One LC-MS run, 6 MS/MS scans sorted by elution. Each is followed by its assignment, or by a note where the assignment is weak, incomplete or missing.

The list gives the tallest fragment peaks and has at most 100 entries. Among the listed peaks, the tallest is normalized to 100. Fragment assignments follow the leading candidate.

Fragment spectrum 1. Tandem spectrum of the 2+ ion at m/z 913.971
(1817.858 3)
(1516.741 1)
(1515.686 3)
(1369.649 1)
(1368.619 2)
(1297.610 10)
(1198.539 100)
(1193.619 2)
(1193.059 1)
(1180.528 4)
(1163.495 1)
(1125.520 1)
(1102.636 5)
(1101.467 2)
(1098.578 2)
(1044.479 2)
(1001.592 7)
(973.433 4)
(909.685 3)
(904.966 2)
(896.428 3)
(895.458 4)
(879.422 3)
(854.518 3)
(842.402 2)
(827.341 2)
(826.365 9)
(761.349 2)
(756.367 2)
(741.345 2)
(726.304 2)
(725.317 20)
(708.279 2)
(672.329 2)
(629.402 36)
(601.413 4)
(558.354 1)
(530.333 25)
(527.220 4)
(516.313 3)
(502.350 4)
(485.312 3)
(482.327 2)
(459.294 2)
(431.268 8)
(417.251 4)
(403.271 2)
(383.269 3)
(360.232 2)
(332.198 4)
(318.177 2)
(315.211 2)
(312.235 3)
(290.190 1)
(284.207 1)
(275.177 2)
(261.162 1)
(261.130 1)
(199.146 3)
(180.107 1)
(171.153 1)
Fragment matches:
  199.146 b2
  261.162 internal-LF
  332.198 internal-LFA
  360.232 internal-VLF
  431.268 internal-VLFA
  459.294 b4
  527.220 y4
  530.333 b5
  601.413 a6
  629.402 b6
  708.279 y6-NH3
  725.317 y6
  826.365 y7
  854.518 b9
  904.966 precursor-H2O^2
  973.433 y8
  1001.592 b10
  1044.479 y9
  1101.467 y10
  1102.636 b11
  1180.528 y11-H2O
  1198.539 y11
  1297.610 y12
  1368.619 y13
  1515.686 y14
Peptide call: VVLFAVPGAFTPTC(+47.98)TQK
Est. probability: 0.85
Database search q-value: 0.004

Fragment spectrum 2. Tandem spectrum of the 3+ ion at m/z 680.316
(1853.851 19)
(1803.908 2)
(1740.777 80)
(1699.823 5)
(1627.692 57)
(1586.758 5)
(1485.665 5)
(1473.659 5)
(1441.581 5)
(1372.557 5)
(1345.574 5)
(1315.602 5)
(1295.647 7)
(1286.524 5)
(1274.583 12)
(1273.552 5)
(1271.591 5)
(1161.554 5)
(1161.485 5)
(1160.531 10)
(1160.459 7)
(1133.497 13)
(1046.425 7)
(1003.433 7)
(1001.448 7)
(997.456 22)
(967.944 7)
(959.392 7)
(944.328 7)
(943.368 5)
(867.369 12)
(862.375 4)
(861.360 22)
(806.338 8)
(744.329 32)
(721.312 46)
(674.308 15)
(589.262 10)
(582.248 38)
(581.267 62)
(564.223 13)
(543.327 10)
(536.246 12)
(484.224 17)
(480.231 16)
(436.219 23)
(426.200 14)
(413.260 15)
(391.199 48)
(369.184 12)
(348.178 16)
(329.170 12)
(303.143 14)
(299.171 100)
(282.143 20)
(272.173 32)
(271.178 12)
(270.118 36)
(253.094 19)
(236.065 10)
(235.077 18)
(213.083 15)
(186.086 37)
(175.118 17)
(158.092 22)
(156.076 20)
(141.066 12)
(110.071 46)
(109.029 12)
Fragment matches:
  110.071 H immonium
  156.076 y1
  158.092 a2
  186.086 b2
  253.094 y2-NH3
  270.118 y2
  271.178 a3
  282.143 b3-NH3
  299.171 b3
  369.184 y3
  426.200 internal-PDVN
  484.224 y4
  581.267 y5
  674.308 precursor-H2O^3
  721.312 y13^2
  744.329 y6
  862.375 y15-NH3^2
  1133.497 y10
  1441.581 y13
  1627.692 y14
  1740.777 y15
  1853.851 y16
Peptide call: NAIIWGNHSSSQYPDVNH
Est. probability: 0.99
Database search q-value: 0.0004

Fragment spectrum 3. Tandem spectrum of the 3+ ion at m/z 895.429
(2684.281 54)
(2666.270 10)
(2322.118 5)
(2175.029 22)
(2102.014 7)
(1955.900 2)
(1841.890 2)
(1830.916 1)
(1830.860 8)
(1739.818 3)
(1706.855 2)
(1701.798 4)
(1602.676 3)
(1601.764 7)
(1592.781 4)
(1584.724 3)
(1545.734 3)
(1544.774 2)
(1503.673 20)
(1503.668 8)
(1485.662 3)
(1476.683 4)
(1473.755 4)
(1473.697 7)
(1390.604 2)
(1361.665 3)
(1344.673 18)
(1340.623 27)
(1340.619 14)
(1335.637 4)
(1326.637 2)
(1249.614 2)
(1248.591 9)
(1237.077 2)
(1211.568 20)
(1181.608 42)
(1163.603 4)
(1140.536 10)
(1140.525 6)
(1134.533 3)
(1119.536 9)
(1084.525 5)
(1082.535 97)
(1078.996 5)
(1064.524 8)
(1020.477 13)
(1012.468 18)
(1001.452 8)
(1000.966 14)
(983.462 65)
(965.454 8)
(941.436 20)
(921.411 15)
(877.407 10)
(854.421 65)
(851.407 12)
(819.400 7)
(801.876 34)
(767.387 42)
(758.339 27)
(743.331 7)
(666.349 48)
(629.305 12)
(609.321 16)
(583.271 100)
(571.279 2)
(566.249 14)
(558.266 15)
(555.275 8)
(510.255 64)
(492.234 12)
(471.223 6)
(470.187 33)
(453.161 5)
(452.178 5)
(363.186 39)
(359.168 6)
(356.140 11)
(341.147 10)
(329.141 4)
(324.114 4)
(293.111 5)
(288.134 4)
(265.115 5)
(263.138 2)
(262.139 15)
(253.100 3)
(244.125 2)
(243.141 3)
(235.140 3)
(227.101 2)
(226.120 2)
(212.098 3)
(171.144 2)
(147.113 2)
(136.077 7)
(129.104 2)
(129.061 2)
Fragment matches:
  129.104 y1-H2O
  136.077 Y immonium
  147.113 y1
  227.101 internal-PE
  244.125 y2-H2O
  262.139 y2
  263.138 internal-YV
  288.134 internal-PW(+3.99)
  293.111 internal-EY
  324.114 b3-NH3
  341.147 b3
  359.168 internal-PW(+3.99)A
  363.186 y3
  452.178 b4-H2O
  453.161 b4-NH3
  470.187 b4
  492.234 y9^2
  510.255 y4
  555.275 a5
  558.266 internal-PW(+3.99)AAAG
  566.249 b5-NH3
  583.271 b5
  609.321 y5
  666.349 y6
  767.387 y7
  854.421 y8
  941.436 b8
  965.454 y9-H2O
  983.462 y9
  1012.468 b9
  1064.524 y10-H2O
  1082.535 y10
  1140.536 b11
  1163.603 y11-H2O
  1181.608 y11
  1211.568 b12
  1237.077 y23^2
  1326.637 y12-H2O
  1340.619 b13
  1344.673 y12
  1473.697 y13
  1485.662 b14-H2O
  1503.673 b14
  1544.774 y14
  1584.724 b15-H2O
  1601.764 y15
  1701.798 b16
  1830.860 b17
  2102.014 y20
  2175.029 b21
  2322.118 b22
  2684.281 precursor
Peptide call: NPEEIPW(+3.99)AAAGAEYVVESTGVFTDK
Est. probability: 0.85
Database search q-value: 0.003

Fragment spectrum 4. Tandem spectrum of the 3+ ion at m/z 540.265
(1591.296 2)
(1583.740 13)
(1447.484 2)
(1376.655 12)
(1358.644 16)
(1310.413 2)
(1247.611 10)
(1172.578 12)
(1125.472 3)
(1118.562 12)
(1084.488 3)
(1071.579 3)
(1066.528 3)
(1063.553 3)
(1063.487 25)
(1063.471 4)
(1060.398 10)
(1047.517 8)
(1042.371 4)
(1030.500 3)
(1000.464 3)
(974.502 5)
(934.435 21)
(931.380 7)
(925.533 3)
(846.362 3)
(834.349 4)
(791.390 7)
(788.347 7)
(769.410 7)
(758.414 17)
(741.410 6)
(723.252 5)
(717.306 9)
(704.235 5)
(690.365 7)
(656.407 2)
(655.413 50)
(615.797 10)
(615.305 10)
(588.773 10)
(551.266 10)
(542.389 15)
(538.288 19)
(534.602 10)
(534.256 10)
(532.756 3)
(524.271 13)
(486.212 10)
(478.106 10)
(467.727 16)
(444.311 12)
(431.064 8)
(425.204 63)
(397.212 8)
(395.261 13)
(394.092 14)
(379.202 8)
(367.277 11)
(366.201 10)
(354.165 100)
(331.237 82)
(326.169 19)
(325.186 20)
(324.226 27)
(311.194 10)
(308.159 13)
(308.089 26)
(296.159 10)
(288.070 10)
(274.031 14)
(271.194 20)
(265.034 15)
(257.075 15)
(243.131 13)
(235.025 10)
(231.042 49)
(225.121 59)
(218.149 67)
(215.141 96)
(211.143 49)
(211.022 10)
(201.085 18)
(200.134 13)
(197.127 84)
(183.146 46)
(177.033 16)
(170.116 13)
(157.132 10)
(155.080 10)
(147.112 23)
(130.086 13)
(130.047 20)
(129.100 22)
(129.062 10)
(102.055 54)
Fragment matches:
  102.055 a1
  130.086 y1-NH3
  147.112 y1
  201.085 internal-EA
  211.143 internal-PI
  215.141 a2
  218.149 y2
  225.121 b2-H2O
  243.131 b2
  324.226 internal-PII
  325.186 internal-NPI
  331.237 y3
  354.165 b3-H2O
  395.261 internal-PIIA
  425.204 b4-H2O
  444.311 y4
  534.256 precursor-H2O^3
  538.288 b5-H2O
  615.797 y9-NH3^2
  655.413 y6
  1060.398 b7-H2O
  1063.487 y7
  1247.611 y9
  1358.644 y10-H2O
  1376.655 y10
Peptide call: ELEALC(+305.07)NPIIAK
Est. probability: 0.90
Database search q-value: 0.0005

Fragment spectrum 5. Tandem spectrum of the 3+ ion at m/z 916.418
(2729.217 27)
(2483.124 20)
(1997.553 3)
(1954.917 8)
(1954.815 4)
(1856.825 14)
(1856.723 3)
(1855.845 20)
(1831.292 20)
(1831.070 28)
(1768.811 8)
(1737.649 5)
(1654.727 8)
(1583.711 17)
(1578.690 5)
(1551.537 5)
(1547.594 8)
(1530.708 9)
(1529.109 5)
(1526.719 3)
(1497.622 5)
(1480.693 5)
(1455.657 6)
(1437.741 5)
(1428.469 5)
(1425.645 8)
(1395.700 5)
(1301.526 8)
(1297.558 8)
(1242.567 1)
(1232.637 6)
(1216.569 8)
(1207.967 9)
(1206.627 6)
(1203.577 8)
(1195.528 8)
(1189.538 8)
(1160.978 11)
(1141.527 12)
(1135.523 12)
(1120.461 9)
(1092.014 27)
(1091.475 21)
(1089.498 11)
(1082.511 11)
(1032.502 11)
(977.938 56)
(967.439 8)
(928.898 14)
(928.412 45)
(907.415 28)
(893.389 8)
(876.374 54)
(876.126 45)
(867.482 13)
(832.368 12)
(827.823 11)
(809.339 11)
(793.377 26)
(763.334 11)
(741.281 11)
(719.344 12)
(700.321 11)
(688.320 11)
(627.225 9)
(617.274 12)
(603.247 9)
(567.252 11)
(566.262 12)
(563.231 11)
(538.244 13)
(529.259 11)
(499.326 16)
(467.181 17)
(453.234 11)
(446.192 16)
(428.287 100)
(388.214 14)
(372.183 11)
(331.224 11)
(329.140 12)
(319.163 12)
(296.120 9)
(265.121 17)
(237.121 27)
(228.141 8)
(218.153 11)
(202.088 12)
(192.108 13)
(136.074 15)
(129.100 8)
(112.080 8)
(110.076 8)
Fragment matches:
  136.074 Y immonium
  218.153 y2
  237.121 a2
  265.121 b2
  428.287 y4
  467.181 b4
  499.326 y5
  793.377 b7
  876.374 y14-NH3^2
  928.412 y15^2
  977.938 y16^2
  1082.511 y18-H2O^2
  1189.538 y20-H2O^2
  1583.711 y12
  1654.727 y13
  2483.124 y21
Peptide call: YTSDVNIVSNASC(+305.07)TTNC(+57.02)LAPLAK
Est. probability: 0.30

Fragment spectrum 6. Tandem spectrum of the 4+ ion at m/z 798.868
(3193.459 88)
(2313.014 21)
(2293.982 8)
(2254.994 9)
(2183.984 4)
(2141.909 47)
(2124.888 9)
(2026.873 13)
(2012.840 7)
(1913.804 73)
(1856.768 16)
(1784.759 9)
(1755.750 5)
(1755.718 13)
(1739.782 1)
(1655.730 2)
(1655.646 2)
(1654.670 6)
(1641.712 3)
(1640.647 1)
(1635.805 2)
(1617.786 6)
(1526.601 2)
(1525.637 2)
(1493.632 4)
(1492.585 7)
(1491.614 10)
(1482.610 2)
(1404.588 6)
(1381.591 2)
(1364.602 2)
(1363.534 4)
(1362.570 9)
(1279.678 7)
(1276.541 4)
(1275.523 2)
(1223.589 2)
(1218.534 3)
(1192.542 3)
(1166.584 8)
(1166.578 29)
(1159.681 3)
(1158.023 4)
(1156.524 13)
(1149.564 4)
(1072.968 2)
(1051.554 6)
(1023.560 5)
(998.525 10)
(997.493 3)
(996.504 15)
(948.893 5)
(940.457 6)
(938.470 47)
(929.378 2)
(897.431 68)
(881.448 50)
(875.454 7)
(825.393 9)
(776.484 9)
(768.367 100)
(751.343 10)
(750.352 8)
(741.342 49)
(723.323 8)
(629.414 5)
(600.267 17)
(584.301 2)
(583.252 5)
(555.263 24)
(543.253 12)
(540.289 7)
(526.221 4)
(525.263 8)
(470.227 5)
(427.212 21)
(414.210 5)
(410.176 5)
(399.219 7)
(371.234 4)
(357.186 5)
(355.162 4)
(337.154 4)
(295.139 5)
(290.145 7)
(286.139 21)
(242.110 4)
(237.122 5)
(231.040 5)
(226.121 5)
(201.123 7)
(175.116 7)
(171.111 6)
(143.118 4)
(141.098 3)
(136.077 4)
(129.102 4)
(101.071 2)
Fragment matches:
  101.071 Q immonium
  136.077 Y immonium
  175.116 y1
  286.139 internal-GID
  290.145 y2
  355.162 internal-EGPA
  357.186 b4
  410.176 y3-NH3
  414.210 b5
  427.212 y3
  526.221 b6-NH3
  543.253 b6
  555.263 y4
  583.252 b7-NH3
  600.267 b7
  723.323 y5-H2O
  741.342 y5
  750.352 b9-H2O
  751.343 b9-NH3
  768.367 b9
  881.448 b10
  897.431 y7
  938.470 b11
  948.893 y14-NH3^2
  996.504 y8
  1023.560 a12
  1051.554 b12
  1149.564 b13-NH3
  1156.524 y18^2
  1166.578 b13
  1279.678 b14
  1404.588 y9
  1491.614 y10
  1654.670 y11
  1755.718 y12
  1856.768 y13
  1913.804 y14
  2026.873 y15
  2124.888 y16-NH3
  2141.909 y16
  2254.994 y17
  2293.982 y18-H2O
Peptide call: GGNKGEGPAIGIDLGTTYSC(+305.07)VGVWQHDR
Est. probability: 0.90
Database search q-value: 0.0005

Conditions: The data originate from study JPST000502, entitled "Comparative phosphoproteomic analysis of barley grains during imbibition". Conditions of this sample: organism: Hordeum vulgare; strain: Golden Promise; material: embryo; extract: phosphopeptide enrichment (HAMMOC, titania). The digestion used trypsin. These spectra were measured on TripleTOF 5600.